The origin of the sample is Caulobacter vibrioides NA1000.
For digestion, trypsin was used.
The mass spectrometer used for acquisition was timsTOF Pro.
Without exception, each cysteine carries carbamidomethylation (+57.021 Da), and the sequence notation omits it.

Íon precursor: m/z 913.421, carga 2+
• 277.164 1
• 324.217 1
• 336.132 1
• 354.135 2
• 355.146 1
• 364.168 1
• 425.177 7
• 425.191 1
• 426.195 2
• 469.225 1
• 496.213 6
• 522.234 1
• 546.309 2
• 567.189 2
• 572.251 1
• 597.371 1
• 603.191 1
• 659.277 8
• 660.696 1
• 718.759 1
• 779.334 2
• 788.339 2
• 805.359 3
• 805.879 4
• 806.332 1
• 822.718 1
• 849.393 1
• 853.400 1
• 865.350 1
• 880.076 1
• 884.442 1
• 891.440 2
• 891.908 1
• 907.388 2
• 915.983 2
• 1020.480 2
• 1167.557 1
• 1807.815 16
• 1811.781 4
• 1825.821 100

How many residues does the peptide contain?
Number of residues: 15.

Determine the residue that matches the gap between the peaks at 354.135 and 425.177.
The residue mass of alanine (A) is 71.037, which matches the gap of 71.042.

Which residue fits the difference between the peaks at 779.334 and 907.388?
Difference 128.054, in line with glutamine (Q) (residue mass 128.059).

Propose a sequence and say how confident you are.
ESHAAYFLQEQDMTR, probability 0.90

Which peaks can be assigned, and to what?
522.234 → y4
779.334 → y6 +EQ
907.388 → y7 +Q
1020.480 → y8 +L
1167.557 → y9 +F
805.359 → y13^2+
354.135 → b3 +ESH
425.177 → b4 +A
496.213 → b5 +A
659.277 → b6 +Y
806.332 → b7 +F
336.132 → b3-18
788.339 → b7-18
1825.821 → parent

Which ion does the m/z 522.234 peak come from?
The ion at m/z 522.234 is y4, corresponding to the last 4 residues (DMTR), charge 1+.

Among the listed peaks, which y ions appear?
y4, y6, y7, y8, y9 and y13.

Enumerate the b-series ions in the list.
b3, b4, b5, b6 and b7.

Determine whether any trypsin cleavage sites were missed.
None.